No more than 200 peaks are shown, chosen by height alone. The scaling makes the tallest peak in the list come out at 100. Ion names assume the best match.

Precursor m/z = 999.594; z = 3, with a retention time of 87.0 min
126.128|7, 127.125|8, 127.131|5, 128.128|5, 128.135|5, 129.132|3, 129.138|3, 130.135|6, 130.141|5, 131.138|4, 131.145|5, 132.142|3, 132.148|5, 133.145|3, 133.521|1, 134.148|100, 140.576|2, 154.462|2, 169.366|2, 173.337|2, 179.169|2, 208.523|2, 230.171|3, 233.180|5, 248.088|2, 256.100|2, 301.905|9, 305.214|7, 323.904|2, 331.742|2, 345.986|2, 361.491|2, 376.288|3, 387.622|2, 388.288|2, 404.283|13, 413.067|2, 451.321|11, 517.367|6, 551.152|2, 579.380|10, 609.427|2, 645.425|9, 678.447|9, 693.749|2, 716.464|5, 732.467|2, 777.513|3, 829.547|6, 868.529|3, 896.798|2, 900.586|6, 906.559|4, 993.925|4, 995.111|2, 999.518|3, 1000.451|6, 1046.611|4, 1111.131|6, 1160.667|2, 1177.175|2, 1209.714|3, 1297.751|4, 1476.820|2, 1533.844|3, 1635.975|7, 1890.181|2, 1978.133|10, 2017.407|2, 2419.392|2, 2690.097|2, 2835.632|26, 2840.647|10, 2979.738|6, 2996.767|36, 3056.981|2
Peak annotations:
m/z 451.321: y1 +K(+304.21)
m/z 579.380: y2 +Q
m/z 678.447: y3 +V
m/z 777.513: y4 +V
m/z 906.559: y5 +E
m/z 1476.820: y10
m/z 1533.844: y11 +G
m/z 404.283: b1 +(+304.21)-V
m/z 517.367: b2 +I
m/z 645.425: b3 +Q
m/z 716.464: b4 +A
m/z 829.547: b5 +L
m/z 900.586: b6 +A
m/z 732.467: b8++ +MK(+304.21)
m/z 1635.975: b10 +GD
m/z 1978.133: b13 +VEN
m/z 376.288: a1
m/z 993.925: p-NH3+++
m/z 2996.767: p
m/z 305.214: whole tag
m/z 126.128: reporter ion
m/z 127.125: reporter ion
m/z 127.131: reporter ion
m/z 128.128: reporter ion
m/z 128.135: reporter ion
m/z 129.132: reporter ion
m/z 129.138: reporter ion
m/z 130.135: reporter ion
m/z 130.141: reporter ion
m/z 131.138: reporter ion
m/z 131.145: reporter ion
m/z 132.142: reporter ion
m/z 132.148: reporter ion
m/z 133.145: reporter ion
m/z 134.148: reporter ion
Peptide matches:
- (+304.21)-VIQALAMK(+304.21)GDVENIEVVQK(+304.21)	near certain
Modified residues: a TMTpro tag on the N-terminus, a TMTpro tag on K8 and a TMTpro tag on K19
Calculated mass: 2995.7562 Da
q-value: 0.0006
Precursor neutral mass: 2995.760 Da

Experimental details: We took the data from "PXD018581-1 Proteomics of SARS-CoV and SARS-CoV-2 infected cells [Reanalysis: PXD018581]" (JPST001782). Recorded for this sample: organism: Homo sapiens; strain: H1299; material: cells. Protein cleavage by trypsin. MS/MS acquired on Q Exactive HF-X.